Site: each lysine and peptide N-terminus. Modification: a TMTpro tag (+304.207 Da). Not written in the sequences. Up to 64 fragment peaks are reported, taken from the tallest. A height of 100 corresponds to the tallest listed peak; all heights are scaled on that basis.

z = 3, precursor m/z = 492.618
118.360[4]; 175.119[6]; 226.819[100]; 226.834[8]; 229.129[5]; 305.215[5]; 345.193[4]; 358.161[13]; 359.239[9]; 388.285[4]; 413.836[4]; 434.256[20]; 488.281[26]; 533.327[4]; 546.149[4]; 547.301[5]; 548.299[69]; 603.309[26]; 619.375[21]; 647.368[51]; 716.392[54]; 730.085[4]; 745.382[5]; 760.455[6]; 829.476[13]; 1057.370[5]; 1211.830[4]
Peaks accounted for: y1 175.119, y3 359.239, y4 488.281, y5 603.309, y6 716.392, y7 829.476, b1 434.256, b2 548.299, b3 647.368, b4 760.455, y2-17 229.129, a3 619.375, int. LDE 358.161, whole tag 305.215
Ranked matches:
* ENVILDELAR, 99%
Modified residues: only the fixed ones
Molecular formula: C58[13C]7H111N15[15N]2O21
Calculated mass: 1474.8316 Da
Explained intensity: 68%
Backbone bonds with an ion: 8 of 9
Protein: Uncharacterized protein (Bd1687, Q6MME7)
Position in protein: 174-183
Order taken from the database: L8-A9

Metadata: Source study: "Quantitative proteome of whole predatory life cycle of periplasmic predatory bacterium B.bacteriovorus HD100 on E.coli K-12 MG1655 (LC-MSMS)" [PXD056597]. Sample source (organism): Bdellovibrio bacteriovorus HD100. Conditions of this sample: strain: HD100 and K-12 MG1655; material: cell pellet; genotype: wild type; medium: Ca/HEPES buffer. The peptides come from proteins digested with trypsin. Which instrument? Orbitrap Fusion Lumos.